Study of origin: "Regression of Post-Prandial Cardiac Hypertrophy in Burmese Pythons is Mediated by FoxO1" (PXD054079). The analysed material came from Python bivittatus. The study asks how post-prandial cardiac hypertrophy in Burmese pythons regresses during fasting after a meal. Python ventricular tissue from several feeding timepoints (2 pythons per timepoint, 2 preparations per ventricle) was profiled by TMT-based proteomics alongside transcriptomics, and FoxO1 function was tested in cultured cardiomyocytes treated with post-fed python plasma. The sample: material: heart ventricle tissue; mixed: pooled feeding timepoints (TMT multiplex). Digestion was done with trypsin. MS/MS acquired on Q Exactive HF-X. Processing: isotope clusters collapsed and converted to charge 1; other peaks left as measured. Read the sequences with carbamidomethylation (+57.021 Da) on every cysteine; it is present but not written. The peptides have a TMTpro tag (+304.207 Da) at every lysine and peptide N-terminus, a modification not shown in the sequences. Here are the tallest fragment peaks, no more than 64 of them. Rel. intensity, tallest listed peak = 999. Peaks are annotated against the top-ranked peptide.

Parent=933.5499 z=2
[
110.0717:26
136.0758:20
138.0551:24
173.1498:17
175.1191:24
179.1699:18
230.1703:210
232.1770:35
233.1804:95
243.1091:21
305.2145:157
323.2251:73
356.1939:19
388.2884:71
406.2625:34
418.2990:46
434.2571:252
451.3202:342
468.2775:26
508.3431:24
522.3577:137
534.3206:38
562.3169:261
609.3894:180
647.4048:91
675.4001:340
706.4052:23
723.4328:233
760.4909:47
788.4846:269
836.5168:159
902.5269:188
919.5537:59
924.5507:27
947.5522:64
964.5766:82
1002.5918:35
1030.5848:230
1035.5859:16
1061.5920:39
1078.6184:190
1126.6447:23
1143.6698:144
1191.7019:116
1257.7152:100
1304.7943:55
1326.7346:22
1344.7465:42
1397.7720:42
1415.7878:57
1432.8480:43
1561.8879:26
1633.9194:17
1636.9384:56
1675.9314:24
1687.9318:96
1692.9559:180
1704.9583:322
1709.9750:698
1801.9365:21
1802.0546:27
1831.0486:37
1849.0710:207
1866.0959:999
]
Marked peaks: internal-NQ 243.11 | tag ion 305.21 | internal-LNQ 356.19 | a1 406.26 | b1 434.26 | y1 451.32 | y2 522.36 | a2 534.32 | b2 562.32 | y3 609.39 | a3 647.40 | b3 675.40 | y4-NH3 706.41 | y4 723.43 | a4 760.49 | b4 788.48 | y5 836.52 | b5 902.53 | prec-H2O++ 924.55 | y6-NH3 947.55 | y6 964.58 | a6 1002.59 | b6 1030.58 | y7-NH3 1061.59 | y7 1078.62 | b7-NH3 1126.64 | b7 1143.67 | y8 1191.70 | b8 1257.72 | y9 1304.79 | b9-H2O 1326.73 | b9 1344.75 | b10-H2O 1397.77 | b10 1415.79 | y10 1432.85 | prec 1866.10
Candidate: EQLLNQLNSAK [99%]
Elemental formula: C69[13C]14H142N18[15N]4O25
Explained intensity: 67%
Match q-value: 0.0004
Protein match: Laminin subunit alpha-5 (LOC103055002, A0A9F2R8Z5)
Order not shown by the fragments: none